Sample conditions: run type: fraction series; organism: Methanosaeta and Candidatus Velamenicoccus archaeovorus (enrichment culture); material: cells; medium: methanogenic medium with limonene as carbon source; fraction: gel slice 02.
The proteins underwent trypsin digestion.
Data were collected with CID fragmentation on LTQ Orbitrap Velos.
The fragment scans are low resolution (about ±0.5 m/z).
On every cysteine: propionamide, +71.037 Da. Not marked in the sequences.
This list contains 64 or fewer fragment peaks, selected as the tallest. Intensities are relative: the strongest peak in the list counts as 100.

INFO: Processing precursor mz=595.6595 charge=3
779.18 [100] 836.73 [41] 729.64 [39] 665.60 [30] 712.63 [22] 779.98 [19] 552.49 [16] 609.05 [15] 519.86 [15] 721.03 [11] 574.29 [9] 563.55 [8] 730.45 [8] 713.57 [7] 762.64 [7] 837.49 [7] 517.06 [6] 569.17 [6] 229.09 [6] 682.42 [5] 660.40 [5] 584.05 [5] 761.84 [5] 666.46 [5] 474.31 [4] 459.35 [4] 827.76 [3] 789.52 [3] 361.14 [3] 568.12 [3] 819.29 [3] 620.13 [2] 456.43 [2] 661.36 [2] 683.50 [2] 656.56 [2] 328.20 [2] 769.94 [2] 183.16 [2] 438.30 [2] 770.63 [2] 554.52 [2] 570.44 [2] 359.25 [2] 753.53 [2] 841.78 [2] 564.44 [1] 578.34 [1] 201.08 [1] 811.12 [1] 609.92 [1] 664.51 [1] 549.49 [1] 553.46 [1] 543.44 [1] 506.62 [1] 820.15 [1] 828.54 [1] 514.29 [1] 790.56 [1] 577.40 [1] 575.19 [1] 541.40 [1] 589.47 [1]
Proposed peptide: LDVQLIADKEADDLVK, probability 0.99
Modifications: none | Molecular formula: C78H133N19O28 | Matched intensity: 63% | Cleavages seen: 10 of 15 | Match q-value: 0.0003 | Precursor neutral mass: 1783.957 Da | Order taken from the database: A7-D8, A11-D12, D13-K16
Labelled peaks:
m/z 474.31: y4
m/z 660.40: y6 +AD
m/z 789.52: y7 +E
m/z 459.35: y8^2+ +K
m/z 552.49: y10^2+ +AD
m/z 609.05: y11^2+ +I
m/z 665.60: y12^2+ +L
m/z 729.64: y13^2+ +Q
m/z 779.18: y14^2+ +V
m/z 519.86: y14^3+
m/z 836.73: y15^2+ +D
m/z 229.09: b2 +LD
m/z 328.20: b3 +V
m/z 682.42: b6 +QLI
m/z 563.55: b10^2+
m/z 661.36: y6 iso1
m/z 683.50: b6 iso1
m/z 790.56: y7 iso1